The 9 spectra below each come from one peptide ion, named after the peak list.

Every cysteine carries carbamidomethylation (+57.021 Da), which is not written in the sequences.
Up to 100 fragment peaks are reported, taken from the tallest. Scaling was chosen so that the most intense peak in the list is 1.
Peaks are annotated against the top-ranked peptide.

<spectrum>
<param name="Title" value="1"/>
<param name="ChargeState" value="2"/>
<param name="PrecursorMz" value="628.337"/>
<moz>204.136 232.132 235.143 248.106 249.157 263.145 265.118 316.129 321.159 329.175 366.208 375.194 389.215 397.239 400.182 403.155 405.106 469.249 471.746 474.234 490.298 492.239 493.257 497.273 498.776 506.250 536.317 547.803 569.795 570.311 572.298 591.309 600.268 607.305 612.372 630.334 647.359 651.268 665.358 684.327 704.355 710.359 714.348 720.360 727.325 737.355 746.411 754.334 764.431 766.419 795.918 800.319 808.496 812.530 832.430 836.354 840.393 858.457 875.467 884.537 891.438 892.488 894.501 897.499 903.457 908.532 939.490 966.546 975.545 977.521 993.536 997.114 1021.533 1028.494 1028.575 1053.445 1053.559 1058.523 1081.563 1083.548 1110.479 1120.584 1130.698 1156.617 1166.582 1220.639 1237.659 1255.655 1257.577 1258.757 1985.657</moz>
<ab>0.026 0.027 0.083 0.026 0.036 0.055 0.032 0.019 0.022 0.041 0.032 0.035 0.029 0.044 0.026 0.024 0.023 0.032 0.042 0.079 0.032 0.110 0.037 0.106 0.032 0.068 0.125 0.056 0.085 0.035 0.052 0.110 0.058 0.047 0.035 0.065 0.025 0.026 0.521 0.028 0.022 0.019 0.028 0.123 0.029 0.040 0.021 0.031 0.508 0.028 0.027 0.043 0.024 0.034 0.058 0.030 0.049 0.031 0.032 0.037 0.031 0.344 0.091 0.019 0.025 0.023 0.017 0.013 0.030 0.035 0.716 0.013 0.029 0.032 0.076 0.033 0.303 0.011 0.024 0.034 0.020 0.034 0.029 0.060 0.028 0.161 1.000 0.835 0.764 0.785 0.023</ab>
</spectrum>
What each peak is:
* 536.317 = y3+
* 665.358 = y4+
* 764.431 = y5+
* 892.488 = y6+
* 993.536 = y7+
* 497.273 = y7++
* 1156.617 = y8+
* 492.239 = b4+
* 591.309 = b5+
* 720.360 = b6+
* 1081.563 = b8+
* 647.359 = y4-H2O+
* 746.411 = y5-H2O+
* 875.467 = y6-NH3+
* 975.545 = y7-H2O+
* 569.795 = y8-H2O++
* 474.234 = b4-H2O+
* 235.143 = a2+
* 1053.559 = a8+
Hits:
1) VYTQVEFK[+86.0368]R - 90%
Formula: C58H90N14O17
Backbone bonds with an ion: 7 of 8

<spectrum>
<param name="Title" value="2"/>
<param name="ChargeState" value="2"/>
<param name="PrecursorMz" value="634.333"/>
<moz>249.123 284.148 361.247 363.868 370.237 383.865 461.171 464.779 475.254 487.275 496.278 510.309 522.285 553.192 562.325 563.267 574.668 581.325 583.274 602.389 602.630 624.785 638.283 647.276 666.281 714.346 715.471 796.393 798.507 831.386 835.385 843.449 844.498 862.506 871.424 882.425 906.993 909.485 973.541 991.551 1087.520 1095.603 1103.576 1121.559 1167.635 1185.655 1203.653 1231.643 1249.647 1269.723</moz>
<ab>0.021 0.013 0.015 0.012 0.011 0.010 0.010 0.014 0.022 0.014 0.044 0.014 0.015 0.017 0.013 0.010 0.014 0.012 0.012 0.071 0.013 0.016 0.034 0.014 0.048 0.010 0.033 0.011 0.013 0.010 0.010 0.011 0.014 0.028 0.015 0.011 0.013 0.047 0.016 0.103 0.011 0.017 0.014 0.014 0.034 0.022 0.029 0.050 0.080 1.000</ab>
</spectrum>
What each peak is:
* 602.389 = y4+
* 715.471 = y5+
* 862.506 = y6+
* 991.551 = y7+
* 496.278 = y7++
* 553.192 = b4+
* 666.281 = b5+
* 1121.559 = b8+
* 798.507 = y6-CH4SO+
* 973.541 = y7-H2O+
* 487.275 = y7-H2O++
* 1103.576 = y8-NH3+
* 249.123 = a2+
* 638.283 = a5+
Hits:
1) FEEM[+15.9949]IK[+86.0368]QIK - 85%
2) anything else - 15%
Formula: C57H94N12O18S
Backbone bonds with an ion: 5 of 8

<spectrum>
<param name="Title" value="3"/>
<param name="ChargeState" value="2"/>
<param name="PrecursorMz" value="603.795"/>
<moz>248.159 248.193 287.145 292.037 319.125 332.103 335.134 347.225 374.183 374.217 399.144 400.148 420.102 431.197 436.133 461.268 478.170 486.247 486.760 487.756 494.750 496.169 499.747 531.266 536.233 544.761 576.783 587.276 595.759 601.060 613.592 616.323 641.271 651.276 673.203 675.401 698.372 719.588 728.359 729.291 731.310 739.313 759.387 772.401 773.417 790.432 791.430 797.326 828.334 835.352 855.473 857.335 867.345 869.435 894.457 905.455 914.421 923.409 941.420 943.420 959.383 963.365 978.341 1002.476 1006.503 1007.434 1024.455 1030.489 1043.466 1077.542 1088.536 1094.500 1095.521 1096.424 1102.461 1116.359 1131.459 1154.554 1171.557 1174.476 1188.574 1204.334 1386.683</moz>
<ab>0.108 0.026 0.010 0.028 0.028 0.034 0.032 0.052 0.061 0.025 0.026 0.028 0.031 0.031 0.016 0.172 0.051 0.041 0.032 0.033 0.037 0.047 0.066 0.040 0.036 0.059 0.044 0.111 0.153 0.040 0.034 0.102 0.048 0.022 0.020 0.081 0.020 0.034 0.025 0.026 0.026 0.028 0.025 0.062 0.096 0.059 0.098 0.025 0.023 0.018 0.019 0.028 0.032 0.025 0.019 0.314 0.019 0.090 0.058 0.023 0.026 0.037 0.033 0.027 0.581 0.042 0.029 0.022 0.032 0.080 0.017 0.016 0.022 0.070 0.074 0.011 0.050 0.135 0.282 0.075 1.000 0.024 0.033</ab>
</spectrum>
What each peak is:
* 248.159 = y2+
* 347.225 = y3+
* 461.268 = y4+
* 675.401 = y5+
* 790.432 = y6+
* 905.455 = y7+
* 1006.503 = y8+
* 1077.542 = y9+
* 773.417 = y6-NH3+
* 494.750 = y8-H2O++
* 399.144 = b4-H2O+
* 729.291 = b6-NH3+
* 941.420 = b8-H2O+
* 1043.466 = b9-NH3+
Hits:
1) EATDDK[+86.0368]NVTK - 90%
Formula: C49H83N13O22
Backbone bonds with an ion: 8 of 9

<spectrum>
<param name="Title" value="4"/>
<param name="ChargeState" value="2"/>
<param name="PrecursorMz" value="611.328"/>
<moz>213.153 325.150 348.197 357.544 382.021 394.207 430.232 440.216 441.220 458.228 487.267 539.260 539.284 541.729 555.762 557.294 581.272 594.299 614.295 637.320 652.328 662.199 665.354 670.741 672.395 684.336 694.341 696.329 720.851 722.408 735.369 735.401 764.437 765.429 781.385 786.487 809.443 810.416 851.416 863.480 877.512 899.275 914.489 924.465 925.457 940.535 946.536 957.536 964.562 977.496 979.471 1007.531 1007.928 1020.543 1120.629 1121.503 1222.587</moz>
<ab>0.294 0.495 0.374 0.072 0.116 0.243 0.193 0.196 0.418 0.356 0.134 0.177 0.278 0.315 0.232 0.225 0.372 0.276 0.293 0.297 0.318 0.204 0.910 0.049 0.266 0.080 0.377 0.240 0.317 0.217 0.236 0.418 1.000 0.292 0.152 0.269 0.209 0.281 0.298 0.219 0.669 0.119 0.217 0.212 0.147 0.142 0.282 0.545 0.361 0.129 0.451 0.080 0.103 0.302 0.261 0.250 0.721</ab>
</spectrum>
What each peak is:
* 665.354 = y4+
* 764.437 = y5+
* 877.512 = y6+
* 964.562 = y7+
* 458.228 = b4+
* 557.294 = b5+
* 946.536 = y7-H2O+
* 440.216 = b4-H2O+
* 539.284 = b5-H2O+
* 430.232 = a4+
Hits:
1) EQSIVEK[+86.0368]FR - 85%
2) anything else - 15%
Formula: C54H88N14O18
Backbone bonds with an ion: 4 of 8

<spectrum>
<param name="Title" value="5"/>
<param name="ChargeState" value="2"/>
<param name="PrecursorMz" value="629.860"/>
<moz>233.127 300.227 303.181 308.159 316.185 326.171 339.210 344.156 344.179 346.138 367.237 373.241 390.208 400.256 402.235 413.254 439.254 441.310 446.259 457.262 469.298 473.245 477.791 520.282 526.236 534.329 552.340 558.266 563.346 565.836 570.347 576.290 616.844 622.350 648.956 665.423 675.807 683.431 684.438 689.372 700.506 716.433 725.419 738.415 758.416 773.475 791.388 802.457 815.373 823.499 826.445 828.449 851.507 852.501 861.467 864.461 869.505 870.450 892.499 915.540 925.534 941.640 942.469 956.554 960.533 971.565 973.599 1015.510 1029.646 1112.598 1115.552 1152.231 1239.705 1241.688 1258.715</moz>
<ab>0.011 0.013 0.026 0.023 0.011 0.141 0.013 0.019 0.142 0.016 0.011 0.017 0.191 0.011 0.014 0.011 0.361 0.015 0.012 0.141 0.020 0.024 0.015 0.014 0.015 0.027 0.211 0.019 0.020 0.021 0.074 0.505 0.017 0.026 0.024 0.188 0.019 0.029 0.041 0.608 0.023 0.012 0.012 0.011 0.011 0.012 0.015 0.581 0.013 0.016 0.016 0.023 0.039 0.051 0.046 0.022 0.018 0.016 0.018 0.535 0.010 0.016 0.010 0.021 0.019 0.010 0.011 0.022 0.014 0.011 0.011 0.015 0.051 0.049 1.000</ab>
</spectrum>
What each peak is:
* 303.181 = y2+
* 390.208 = y3+
* 576.290 = y4+
* 689.372 = y5+
* 802.457 = y6+
* 915.540 = y7+
* 344.179 = b2+
* 457.262 = b3+
* 570.347 = b4+
* 683.431 = b5+
* 869.505 = b6+
* 956.554 = b7+
* 326.171 = b2-H2O+
* 439.254 = b3-H2O+
* 552.340 = b4-H2O+
* 665.423 = b5-H2O+
* 851.507 = b6-H2O+
* 852.501 = b6-NH3+
* 316.185 = a2+
* 1258.715 = prec+
* 413.254 = int LLW
Hits:
1) EK[+86.0368]LLLWSQR - 90%
Formula: C58H95N15O16
Backbone bonds with an ion: 6 of 8

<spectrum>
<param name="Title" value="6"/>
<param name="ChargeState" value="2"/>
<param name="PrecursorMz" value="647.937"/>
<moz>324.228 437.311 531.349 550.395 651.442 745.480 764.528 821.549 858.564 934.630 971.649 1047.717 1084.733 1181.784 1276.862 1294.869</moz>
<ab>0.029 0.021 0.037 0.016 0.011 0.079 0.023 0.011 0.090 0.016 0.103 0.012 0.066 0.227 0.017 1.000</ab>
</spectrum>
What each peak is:
* 531.349 = y5+
* 745.480 = y6+
* 858.564 = y7+
* 971.649 = y8+
* 1084.733 = y9+
* 1181.784 = y10+
* 324.228 = b3+
* 437.311 = b4+
* 550.395 = b5+
* 764.528 = b6+
* 821.549 = b7+
* 934.630 = b8+
* 1047.717 = b9+
* 1294.869 = prec+
* 651.442 = int PIILK[+86.0368]
Hits:
1) LPIILK[+86.0368]GILTK - 90%
Formula: C63H115N13O15
Backbone bonds with an ion: 9 of 10

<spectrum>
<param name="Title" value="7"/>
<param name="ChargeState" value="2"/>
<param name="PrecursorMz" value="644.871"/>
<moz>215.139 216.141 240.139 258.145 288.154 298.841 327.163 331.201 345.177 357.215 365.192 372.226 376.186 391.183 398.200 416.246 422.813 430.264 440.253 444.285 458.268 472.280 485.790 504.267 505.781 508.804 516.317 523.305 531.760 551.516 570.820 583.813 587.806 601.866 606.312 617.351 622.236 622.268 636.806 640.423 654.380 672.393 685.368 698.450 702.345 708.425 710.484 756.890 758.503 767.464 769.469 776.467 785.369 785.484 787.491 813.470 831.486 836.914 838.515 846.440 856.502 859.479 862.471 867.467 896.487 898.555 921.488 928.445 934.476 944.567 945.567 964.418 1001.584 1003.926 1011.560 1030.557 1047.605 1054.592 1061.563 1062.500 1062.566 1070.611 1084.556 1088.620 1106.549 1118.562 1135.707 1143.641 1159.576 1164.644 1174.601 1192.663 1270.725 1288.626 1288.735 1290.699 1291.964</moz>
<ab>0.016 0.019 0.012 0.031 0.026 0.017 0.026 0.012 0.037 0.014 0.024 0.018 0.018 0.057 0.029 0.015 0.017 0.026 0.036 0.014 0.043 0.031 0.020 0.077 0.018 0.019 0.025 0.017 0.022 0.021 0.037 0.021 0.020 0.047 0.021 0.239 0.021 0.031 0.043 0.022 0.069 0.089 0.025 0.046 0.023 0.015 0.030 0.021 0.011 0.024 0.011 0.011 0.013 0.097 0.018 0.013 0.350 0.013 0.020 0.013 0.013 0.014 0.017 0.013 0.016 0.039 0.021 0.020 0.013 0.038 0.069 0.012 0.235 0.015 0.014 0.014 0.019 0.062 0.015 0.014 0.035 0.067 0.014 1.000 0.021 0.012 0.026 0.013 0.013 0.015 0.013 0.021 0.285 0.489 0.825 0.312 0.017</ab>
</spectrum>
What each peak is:
* 391.183 = y3+
* 504.267 = y4+
* 617.351 = y5+
* 831.486 = y6+
* 416.246 = y6++
* 944.567 = y7+
* 1001.584 = y8+
* 1088.620 = y9+
* 288.154 = b3+
* 345.177 = b4+
* 672.393 = b6+
* 785.484 = b7+
* 898.555 = b8+
* 258.145 = y2-H2O+
* 813.470 = y6-H2O+
* 1070.611 = y9-H2O+
* 327.163 = b4-H2O+
* 440.253 = b5-H2O+
* 654.380 = b6-H2O+
* 767.464 = b7-H2O+
* 1288.735 = prec+
* 472.280 = int SGIK[+86.0368]
Hits:
1) SLSGIK[+86.0368]IIDEK - 90%
Formula: C57H101N13O20
Backbone bonds with an ion: 7 of 10
Termini: one end was not made by the enzyme

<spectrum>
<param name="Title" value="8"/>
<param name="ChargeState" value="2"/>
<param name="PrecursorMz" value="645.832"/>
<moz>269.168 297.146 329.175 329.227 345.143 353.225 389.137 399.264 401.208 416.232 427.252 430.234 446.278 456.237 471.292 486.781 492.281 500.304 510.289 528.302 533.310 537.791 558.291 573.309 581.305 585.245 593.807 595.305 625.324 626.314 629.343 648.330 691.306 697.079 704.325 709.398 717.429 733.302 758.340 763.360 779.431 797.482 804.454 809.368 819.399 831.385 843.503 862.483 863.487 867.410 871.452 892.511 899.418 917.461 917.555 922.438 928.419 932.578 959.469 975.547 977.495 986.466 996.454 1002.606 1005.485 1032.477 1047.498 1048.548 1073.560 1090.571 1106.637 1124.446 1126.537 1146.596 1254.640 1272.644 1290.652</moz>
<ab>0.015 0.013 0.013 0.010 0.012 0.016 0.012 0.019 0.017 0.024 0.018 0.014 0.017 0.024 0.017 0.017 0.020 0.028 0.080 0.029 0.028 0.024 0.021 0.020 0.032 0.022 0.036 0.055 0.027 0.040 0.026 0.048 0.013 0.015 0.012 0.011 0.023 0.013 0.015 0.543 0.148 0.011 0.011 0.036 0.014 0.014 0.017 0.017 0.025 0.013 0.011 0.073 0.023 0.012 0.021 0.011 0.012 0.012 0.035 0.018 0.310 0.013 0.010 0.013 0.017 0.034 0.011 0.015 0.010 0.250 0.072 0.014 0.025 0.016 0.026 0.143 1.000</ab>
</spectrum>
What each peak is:
* 446.278 = y3+
* 533.310 = y4+
* 648.330 = y5+
* 763.360 = y6+
* 977.495 = y7+
* 1090.571 = y8+
* 581.305 = y9++
* 528.302 = b4+
* 959.469 = y7-H2O+
* 1073.560 = y8-NH3+
* 510.289 = b4-H2O+
* 625.324 = b5-H2O+
* 626.314 = b5-NH3+
* 1126.537 = b9-H2O+
* 500.304 = a4+
* 1290.652 = prec+
Hits:
1) EALK[+86.0368]DDSWLK - 90%
Formula: C58H91N13O20
Backbone bonds with an ion: 7 of 9
Termini: one end was not made by the enzyme

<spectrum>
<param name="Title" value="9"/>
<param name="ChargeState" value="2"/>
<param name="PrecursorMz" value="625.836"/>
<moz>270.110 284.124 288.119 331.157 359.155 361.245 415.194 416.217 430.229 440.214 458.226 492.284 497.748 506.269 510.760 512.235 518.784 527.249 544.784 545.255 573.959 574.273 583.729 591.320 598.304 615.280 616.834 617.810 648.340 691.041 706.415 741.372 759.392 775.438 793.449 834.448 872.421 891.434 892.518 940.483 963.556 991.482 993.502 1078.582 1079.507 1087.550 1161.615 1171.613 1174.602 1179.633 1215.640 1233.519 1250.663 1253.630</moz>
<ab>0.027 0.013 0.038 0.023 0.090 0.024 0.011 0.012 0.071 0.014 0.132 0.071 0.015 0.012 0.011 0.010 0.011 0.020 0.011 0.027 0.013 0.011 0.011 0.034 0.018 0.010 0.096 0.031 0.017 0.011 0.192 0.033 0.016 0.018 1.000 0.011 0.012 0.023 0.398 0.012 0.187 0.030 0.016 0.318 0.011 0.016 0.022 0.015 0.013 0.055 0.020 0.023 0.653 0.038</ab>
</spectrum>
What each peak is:
* 361.245 = y3+
* 492.284 = y4+
* 706.415 = y5+
* 793.449 = y6+
* 892.518 = y7+
* 963.556 = y8+
* 1078.582 = y9+
* 1179.633 = y10+
* 288.119 = b3+
* 359.155 = b4+
* 458.226 = b5+
* 545.255 = b6+
* 759.392 = b7+
* 991.482 = b9+
* 775.438 = y6-H2O+
* 1161.615 = y10-H2O+
* 270.110 = b3-H2O+
* 440.214 = b5-H2O+
* 527.249 = b6-H2O+
* 741.372 = b7-H2O+
* 872.421 = b8-H2O+
* 1087.550 = b10-NH3+
* 430.229 = a5+
* 616.834 = prec-H2O++
* 1250.663 = prec+
Hits:
1) ATDAVSK[+86.0368]MTIK - 90%
Formula: C53H95N13O19S
Backbone bonds with an ion: 9 of 10

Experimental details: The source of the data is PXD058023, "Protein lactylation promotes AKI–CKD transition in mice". Origin (species): Mus musculus. Digested with trypsin. Which instrument? timsTOF Pro. Fragments with a clear isotope pattern were recalculated as singly charged ions.